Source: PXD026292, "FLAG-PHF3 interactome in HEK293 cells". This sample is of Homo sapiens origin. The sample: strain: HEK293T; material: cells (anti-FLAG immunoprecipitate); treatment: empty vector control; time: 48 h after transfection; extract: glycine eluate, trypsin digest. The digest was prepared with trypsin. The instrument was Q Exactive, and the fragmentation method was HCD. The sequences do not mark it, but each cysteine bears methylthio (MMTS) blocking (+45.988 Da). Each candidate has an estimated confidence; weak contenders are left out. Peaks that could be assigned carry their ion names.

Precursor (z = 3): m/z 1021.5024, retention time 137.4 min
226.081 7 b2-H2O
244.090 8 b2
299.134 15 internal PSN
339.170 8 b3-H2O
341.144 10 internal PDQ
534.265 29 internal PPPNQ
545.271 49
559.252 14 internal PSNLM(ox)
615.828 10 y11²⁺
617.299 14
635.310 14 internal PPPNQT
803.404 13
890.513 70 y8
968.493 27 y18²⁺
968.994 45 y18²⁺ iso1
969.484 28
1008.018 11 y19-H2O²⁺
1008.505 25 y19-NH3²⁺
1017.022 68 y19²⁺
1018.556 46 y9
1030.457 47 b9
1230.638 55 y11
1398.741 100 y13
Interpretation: ENLDPSNLM(ox)PPPNQTPAPDQPFALSTVR
Reliability: 90%
Modified residues: oxidation on M9
Molecular formula: C133H208N36O45S
Mass error: +1.3 ppm
From protein: Holocytochrome c-type synthase (HCCS, P53701)
Species: Homo sapiens